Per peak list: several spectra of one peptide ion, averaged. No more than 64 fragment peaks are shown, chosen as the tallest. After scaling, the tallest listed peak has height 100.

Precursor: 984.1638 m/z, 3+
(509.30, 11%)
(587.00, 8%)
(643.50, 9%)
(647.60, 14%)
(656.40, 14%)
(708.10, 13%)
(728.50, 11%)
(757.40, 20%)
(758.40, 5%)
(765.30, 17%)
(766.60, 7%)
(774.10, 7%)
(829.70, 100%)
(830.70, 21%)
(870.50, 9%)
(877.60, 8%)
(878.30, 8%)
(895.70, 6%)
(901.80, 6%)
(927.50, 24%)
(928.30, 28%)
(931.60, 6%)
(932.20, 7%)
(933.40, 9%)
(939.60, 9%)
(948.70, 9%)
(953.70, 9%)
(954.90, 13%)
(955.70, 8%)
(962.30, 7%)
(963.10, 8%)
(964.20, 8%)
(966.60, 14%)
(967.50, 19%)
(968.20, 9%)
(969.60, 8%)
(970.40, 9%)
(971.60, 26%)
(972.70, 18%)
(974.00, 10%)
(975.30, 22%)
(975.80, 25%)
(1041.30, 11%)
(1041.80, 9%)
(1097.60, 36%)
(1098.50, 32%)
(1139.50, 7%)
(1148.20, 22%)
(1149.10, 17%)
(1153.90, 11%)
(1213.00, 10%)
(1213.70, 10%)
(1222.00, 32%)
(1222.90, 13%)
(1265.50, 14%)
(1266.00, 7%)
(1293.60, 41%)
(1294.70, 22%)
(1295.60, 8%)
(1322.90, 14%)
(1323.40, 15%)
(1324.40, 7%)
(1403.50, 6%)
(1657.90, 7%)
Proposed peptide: VLHIHQPAEFIEDQPVLNLTFSDC(cam)K
Certainty: 0.99
Modified residues: carbamidomethylation on C24
Calculated mass: 2949.4695 Da
Explained intensity: 57%
Backbone bonds with an ion: 14 of 24
Stretches of unproven order: V1-Q6, P7-F10, L17-N18, C24-K25
Interpreted peaks: 829.70 b14^2; 1293.60 y11; 1097.60 y9; 1222.00 b21^2; 1098.50 y9+i; 927.50 b16^2; 1294.70 y11+i; 975.30 b17-H2O^2; 1148.20 b20^2; 757.40 y6; 967.50 y8-NH3; 765.30 b13^2; 1322.90 b23^2; 647.60 y11^2; 656.40 y5; 1265.50 b22^2; 708.10 b12^2; 1041.30 b18^2; 728.50 b6; 509.30 y4; 643.50 b11^2; 870.50 y7; 878.30 b15^2; 587.00 b10^2; 1657.90 b14; 758.40 y6+i

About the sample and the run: Derived from Rattus norvegicus. Fragmentation mode: CID. Expect fragment mass errors of up to 0.5 m/z.